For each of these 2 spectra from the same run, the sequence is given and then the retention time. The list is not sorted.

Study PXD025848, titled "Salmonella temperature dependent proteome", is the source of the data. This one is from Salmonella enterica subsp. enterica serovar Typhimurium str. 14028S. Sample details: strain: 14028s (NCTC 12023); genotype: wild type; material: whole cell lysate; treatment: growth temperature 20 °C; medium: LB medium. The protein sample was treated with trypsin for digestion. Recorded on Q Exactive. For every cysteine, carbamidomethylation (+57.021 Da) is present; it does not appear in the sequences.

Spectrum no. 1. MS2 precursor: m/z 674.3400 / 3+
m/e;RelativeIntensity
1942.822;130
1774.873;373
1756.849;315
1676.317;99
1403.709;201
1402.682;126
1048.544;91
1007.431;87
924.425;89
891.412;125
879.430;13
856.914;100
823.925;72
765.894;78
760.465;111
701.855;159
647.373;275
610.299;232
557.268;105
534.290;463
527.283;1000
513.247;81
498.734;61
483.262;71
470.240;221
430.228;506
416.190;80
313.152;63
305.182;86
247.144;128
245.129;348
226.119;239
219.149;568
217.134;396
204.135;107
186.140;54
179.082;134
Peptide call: FVEDKPGAECQLIGTATGK 99%
Assignments: 204.135 = y2, 219.149 = a2, 226.119 = int PGA, 247.144 = b2, 305.182 = y3, 534.290 = y6, 647.373 = y7, 701.855 = y14^2, 760.465 = y8, 765.894 = y15^2, 879.430 = y17-17^2, 1048.544 = y10, 1756.849 = y17-18, 1774.873 = y17
RT: 76.4 min

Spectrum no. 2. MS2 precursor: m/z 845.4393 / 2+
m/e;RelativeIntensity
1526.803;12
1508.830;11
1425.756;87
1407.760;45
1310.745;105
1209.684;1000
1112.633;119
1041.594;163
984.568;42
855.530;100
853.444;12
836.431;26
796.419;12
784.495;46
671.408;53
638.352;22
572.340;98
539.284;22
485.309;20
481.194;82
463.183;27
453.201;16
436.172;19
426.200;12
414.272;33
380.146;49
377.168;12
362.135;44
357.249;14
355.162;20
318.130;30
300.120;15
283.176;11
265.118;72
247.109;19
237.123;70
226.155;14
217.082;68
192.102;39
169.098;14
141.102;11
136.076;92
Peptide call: YTDTPAGEALVSAGPKL 99%
Assignments: 136.076 = Imm-Y, 141.102 = int PA-28, 169.098 = int PA, 217.082 = int TD, 226.155 = int PK, 237.123 = a2, 247.109 = b2-18, 265.118 = b2, 283.176 = int GPK, 300.120 = int TDT-18, 318.130 = int TDT, 355.162 = int PAGE, 357.249 = y3, 362.135 = b3-18, 380.146 = b3, 414.272 = y4, 426.200 = int PAGEA, 453.201 = a4, 463.183 = b4-18, 481.194 = b4, 485.309 = y5, 539.284 = int PAGEAL, 572.340 = y6, 671.408 = y7, 784.495 = y8, 836.431 = parent-18^2, 855.530 = y9, 984.568 = y10, 1041.594 = y11, 1112.633 = y12, 1209.684 = y13, 1407.760 = y15-18, 1425.756 = y15, 1526.803 = y16
RT: 94.7 min